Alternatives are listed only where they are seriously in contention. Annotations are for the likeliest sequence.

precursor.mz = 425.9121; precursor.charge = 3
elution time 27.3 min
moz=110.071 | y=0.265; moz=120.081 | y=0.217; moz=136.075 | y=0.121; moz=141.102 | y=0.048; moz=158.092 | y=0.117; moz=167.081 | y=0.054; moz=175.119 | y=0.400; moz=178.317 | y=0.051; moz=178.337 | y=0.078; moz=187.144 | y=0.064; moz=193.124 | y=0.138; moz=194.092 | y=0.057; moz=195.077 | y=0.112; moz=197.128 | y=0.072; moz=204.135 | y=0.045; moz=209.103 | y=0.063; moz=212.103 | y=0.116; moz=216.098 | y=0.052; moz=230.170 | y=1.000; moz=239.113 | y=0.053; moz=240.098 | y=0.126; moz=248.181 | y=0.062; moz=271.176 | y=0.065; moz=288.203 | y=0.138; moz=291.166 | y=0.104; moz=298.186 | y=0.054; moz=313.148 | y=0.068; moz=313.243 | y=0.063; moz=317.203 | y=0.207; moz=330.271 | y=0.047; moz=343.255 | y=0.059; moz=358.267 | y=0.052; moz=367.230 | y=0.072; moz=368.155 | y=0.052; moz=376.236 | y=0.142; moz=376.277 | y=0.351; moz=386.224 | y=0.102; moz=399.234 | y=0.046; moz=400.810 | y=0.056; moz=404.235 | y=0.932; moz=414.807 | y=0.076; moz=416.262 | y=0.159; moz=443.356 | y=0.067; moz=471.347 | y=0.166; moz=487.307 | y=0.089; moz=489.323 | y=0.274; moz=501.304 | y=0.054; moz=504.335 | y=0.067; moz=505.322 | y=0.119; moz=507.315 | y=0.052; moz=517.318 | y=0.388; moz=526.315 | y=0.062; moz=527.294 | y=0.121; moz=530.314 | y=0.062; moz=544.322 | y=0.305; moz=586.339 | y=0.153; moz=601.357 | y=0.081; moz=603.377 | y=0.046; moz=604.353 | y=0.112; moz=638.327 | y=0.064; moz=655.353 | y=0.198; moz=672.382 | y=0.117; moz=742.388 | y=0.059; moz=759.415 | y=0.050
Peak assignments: {"tag ion": 230.17, "b_2": 404.24, "y_1": 175.12, "b_3": 517.32, "y_4": 544.32, "a_3": 489.32, "b_1": 317.20, "y_5-NH3": 655.35, "y_3": 416.26, "b_4-H2O": 586.34, "a_2": 376.24, "y_2": 288.20, "y_4-NH3": 527.29, "y_1-NH3": 158.09, "y_5": 672.38, "b_4": 604.35, "b_2-H2O": 386.22, "y_2-NH3": 271.18, "y_6-NH3": 742.39, "int SQ": 216.10, "y_6": 759.42, "y_3-NH3": 399.23}
Matches:
1. [+229.1629]-SSLSQQQLR: 99%
Modifications: a TMT 6/10/11-plex tag on the N-terminus | Elemental formula: C50[13C]4H95N16[15N]O18 | Error: -0.1 ppm | Share of listed intensity explained: 58% | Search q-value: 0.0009 | Measured neutral mass: 1274.714 Da | Stretches of unproven order: none

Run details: Sample: Homo sapiens. The study tests whether reduced nicotinamide mononucleotide (NMNH) raises NAD+ and NADH more strongly than NMN and how it affects glycolysis, the TCA cycle and cell growth. Proteomics of human cultured cells treated with NMNH or control used TMT sixplex labelling, so each run holds a mix of conditions, apparently split into HPLC fractions. The sample: material: cultured cells. For digestion, trypsin was used. Setup: Orbitrap Fusion Lumos, HCD.